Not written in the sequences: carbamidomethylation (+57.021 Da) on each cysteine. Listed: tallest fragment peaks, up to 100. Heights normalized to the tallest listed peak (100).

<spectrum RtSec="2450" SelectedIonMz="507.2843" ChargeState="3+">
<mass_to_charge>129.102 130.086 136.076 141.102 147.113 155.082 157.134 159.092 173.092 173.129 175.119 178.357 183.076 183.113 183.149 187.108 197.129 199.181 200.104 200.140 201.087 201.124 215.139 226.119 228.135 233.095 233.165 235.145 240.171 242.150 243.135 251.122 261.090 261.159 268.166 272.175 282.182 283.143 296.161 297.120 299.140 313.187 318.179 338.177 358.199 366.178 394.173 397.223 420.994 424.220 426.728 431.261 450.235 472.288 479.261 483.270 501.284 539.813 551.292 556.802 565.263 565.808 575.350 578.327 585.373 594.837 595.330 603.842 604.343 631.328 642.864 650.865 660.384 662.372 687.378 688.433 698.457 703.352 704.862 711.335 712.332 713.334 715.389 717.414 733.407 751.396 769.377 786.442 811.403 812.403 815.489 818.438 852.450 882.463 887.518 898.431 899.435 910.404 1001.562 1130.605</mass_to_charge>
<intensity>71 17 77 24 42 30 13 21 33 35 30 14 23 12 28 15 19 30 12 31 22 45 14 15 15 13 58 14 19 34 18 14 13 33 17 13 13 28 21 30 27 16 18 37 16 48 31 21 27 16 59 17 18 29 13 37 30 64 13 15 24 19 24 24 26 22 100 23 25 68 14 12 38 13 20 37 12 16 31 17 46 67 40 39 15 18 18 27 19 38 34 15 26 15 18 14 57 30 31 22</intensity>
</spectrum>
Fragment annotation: 147.113: y1, 261.159: y2, 318.179: y3, 431.261: y4, 578.327: y5, 715.389: y6, 358.199: y6^2, 852.450: y7, 426.728: y7^2, 483.270: y8^2, 539.813: y9^2, 603.842: y10^2, 660.384: y11^2, 201.087: b2, 129.102: y1-H2O, 130.086: y1-NH3, 595.330: y10-NH3^2, 183.076: b2-H2O, 296.161: b3-H2O, 424.220: b4-H2O, 173.092: a2, 501.284: prec-H2O^3, 313.187: internal ALQ, 604.343: y10^2 isotope
Candidates: {"EALQLIHHFLGNK": 0.99}
PTMs: none
Precursor error: +0.2 ppm
Cleavages seen: 11 of 12
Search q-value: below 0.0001
Neutral mass: 1518.831 Da
Residues whose order the peaks leave open: E1-A2

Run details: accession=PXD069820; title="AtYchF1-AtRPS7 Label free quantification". Sample source (organism): Arabidopsis thaliana. Conditions of this sample: material: whole seedlings; time: 11 days old. Enzyme used for proteolysis: trypsin. Recorded with HCD fragmentation (instrument: Orbitrap Fusion Lumos).